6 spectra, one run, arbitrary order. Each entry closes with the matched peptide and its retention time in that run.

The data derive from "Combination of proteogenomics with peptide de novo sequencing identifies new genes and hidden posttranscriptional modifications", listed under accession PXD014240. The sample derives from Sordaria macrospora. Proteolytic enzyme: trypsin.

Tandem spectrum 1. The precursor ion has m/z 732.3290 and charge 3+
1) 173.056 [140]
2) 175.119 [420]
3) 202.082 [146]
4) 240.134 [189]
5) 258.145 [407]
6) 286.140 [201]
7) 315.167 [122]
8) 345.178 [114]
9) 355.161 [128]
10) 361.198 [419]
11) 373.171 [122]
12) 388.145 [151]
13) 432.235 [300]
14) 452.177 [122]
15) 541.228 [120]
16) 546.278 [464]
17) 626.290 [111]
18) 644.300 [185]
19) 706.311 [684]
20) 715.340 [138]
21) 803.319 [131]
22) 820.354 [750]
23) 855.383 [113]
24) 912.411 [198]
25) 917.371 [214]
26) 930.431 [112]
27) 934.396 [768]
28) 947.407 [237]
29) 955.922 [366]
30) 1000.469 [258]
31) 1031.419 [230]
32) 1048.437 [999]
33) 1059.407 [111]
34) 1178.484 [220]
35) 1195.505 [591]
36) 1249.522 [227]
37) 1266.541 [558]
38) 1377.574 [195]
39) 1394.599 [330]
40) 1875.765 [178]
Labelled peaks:
1048.44 y8
934.40 y7
820.35 y6
706.31 y5
1195.51 y9
1266.54 y10
546.28 y4
175.12 y1
361.20 y2
258.15 a3
1394.60 y11
432.24 y3
1000.47 b10
1031.42 y8-NH3
1249.52 y10-NH3
1178.48 y9-NH3
917.37 y7-NH3
286.14 b3
912.41 b9-NH3
1377.57 y11-NH3
388.15 int. SNAD
202.08 int. SN
173.06 b2
803.32 y6-NH3
355.16 b4-H2O
373.17 b4
315.17 int. ISN
541.23 b6-NH3
345.18 a4
Call: N[Deamidated]GISNADKQAFNNNC[Carbamidomethyl]NAWR
Estimated probability: 0.90
Retention time: 39.1 min

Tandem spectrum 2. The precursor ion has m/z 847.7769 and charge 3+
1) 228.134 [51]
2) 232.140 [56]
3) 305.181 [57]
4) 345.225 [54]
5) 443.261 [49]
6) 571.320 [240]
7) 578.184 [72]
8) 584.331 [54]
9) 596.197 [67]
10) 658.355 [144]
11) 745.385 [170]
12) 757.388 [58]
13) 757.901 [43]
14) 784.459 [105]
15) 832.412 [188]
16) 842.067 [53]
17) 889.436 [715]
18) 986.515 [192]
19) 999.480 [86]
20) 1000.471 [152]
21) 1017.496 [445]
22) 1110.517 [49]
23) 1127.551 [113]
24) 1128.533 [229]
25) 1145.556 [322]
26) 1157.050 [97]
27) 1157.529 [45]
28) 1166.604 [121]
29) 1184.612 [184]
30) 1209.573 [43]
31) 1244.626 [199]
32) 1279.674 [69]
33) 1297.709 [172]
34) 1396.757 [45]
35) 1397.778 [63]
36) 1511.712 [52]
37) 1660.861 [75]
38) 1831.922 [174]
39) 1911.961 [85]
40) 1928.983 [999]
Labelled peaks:
889.44 y9
1017.50 y10
1145.56 y11
571.32 y5
1128.53 y11-NH3
1244.63 y12
986.52 b9
832.41 y8
1184.61 b11
1297.71 b12
745.39 y7
1000.47 y10-NH3
658.36 y6
1166.60 b11-H2O
1127.55 y11-H2O
784.46 b7
999.48 y10-H2O
1279.67 b12-H2O
232.14 y2
345.23 y3
228.13 int. VQ
1396.76 b13
Call: IKNVETVSDPTIVQQGSSSPELGR
Estimated probability: 0.99
Retention time: 43.0 min

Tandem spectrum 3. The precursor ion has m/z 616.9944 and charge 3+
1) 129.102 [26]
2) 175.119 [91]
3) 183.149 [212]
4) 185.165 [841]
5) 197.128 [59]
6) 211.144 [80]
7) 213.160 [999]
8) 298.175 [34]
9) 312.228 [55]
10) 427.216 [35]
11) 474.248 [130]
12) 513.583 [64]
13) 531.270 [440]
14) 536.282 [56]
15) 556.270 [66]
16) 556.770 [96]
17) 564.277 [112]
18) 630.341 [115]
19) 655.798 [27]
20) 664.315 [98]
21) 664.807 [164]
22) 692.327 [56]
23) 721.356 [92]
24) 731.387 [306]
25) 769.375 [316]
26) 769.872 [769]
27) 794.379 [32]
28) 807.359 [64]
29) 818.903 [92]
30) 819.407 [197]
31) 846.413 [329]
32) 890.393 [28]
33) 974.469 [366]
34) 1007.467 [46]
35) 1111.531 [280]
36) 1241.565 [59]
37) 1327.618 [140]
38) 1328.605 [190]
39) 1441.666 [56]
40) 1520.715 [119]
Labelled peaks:
213.16 b2
185.17 a2
531.27 y5
974.47 y9
846.41 y8
769.38 y14++
731.39 y7
1111.53 y10
183.15 int. PI-CO
1327.62 y12
474.25 y4
1520.72 y14-NH3
630.34 y6
564.28 int. PISEH
818.90 y15++
175.12 y1
211.14 int. PI
556.27 y10++
197.13 int. VP
312.23 b3
427.22 int. PISE
298.18 int. PIS
655.80 y12-NH3++
Call: LVVPISEHQDTVGPMAR
Estimated probability: 0.99
Retention time: 46.3 min

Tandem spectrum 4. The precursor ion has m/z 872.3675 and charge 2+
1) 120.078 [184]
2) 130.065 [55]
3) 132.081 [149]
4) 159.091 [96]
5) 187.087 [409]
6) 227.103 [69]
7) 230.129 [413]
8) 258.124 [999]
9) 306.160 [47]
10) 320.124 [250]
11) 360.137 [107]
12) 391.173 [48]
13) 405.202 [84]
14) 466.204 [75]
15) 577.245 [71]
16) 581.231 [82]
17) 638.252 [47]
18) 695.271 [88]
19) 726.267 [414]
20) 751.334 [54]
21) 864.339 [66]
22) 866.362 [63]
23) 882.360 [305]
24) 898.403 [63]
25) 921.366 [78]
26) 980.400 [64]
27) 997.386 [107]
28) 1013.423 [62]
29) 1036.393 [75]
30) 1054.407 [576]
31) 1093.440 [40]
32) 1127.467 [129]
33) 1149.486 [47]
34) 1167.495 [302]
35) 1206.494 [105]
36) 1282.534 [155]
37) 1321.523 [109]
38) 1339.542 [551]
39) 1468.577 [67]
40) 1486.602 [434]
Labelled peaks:
258.12 b2
1054.41 y11
1339.54 y14
1486.60 y15
726.27 y7
230.13 a2
882.36 y9
1167.50 y12
320.12 int. FGD
1282.53 y13
1321.52 y14-H2O
360.14 y3
997.39 y10
159.09 imm(W)
1036.39 y11-H2O
577.25 b5
227.10 int. PE
1468.58 y15-H2O
864.34 y9-H2O
1149.49 y12-H2O
Call: AWFGDLGDGVHDGGPED
Estimated probability: 0.99
Retention time: 64.5 min

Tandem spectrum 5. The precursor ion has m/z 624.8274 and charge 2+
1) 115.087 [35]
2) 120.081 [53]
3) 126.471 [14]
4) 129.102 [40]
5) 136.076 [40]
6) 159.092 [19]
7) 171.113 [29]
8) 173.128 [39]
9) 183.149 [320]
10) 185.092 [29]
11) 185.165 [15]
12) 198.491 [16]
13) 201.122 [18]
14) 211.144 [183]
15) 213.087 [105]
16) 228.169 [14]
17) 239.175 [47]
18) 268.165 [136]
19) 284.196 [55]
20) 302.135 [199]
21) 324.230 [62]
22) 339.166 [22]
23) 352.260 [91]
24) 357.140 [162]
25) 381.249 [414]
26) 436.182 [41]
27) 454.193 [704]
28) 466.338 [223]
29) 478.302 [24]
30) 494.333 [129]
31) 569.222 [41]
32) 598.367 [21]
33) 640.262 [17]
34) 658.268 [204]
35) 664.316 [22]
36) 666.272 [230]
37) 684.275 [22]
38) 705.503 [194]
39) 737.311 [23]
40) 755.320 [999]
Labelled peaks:
755.32 y8
454.19 int. PPGSD
381.25 b4
183.15 int. LP-CO
466.34 a5
658.27 y7
302.14 y3
211.14 int. LP
357.14 int. PGSD
268.17 int. GLP
494.33 b5
213.09 int. DP
324.23 int. LPI
284.20 b3
569.22 int. PGSDPD
185.09 int. DP-CO
171.11 b2
737.31 y8-H2O
339.17 int. PPGS
640.26 y7-H2O
Call: LGLPIPPGSDPDA
Estimated probability: 0.99
Retention time: 74.5 min

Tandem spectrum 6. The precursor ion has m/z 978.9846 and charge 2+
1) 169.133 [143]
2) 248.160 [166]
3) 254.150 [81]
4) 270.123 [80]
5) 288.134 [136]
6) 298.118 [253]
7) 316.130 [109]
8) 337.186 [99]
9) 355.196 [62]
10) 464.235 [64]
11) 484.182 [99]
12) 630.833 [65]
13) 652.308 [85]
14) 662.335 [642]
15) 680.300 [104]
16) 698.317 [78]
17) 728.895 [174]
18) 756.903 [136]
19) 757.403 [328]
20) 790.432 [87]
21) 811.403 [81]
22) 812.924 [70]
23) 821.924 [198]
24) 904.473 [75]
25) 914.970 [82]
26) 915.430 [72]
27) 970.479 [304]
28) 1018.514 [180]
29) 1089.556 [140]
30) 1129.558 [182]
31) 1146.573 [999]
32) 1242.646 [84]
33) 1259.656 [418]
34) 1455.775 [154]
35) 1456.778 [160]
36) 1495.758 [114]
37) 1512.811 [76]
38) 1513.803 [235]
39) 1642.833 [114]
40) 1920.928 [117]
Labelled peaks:
1146.57 y11
662.34 y6
1259.66 y12
970.48 precursor-NH3++
298.12 b2-H2O
1129.56 y11-NH3
1018.51 y9
248.16 y2
1456.78 y14 13C
1455.78 y14
1089.56 y10
288.13 a2
756.90 y15++
1495.76 y15-NH3
316.13 b2
680.30 b6-H2O
484.18 b4-H2O
790.43 y7
1242.65 y12-NH3
811.40 b7
254.15 int. GPV
698.32 b6
1512.81 y15
904.47 y8
812.92 y16-NH3++
464.24 y4
Call: EWEGPVLGANNKPTSETK
Estimated probability: 0.99
Retention time: 32.9 min